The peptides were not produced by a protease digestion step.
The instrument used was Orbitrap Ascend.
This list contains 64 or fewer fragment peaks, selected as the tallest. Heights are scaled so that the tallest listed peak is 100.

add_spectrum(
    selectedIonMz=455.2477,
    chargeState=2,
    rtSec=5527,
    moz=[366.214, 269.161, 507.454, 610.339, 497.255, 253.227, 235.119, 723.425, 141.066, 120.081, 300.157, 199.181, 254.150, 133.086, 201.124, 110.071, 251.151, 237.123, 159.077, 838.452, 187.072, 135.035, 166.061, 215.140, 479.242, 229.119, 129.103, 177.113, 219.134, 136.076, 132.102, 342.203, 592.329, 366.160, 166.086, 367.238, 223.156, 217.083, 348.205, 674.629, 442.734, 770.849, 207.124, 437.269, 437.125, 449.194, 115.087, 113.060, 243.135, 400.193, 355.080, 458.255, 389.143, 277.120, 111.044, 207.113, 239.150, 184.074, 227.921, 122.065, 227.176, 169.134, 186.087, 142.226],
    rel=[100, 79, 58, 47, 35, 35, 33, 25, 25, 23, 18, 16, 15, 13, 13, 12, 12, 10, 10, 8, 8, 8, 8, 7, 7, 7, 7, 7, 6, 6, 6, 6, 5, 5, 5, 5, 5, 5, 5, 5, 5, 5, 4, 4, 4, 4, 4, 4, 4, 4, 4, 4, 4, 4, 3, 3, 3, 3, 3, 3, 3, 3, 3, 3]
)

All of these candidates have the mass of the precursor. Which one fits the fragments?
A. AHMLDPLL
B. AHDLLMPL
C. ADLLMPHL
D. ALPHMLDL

Selected: C, ADLLMPHL.

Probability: 99%
Fragment ions: 110.07 = immonium H, 132.10 = y1+, 159.08 = a2+, 187.07 = b2+, 199.18 = int LL-CO, 201.12 = int DL-CO, 207.12 = int PH-CO, 227.18 = int LL, 229.12 = int DL, 235.12 = int PH, 251.15 = y2-H2O+, 269.16 = y2+, 300.16 = b3+, 342.20 = int DLL, 348.21 = y3-H2O+, 366.16 = int MPH, 366.21 = y3+, 479.24 = y4-H2O+, 497.26 = y4+, 610.34 = y5+, 723.43 = y6+, 838.45 = y7+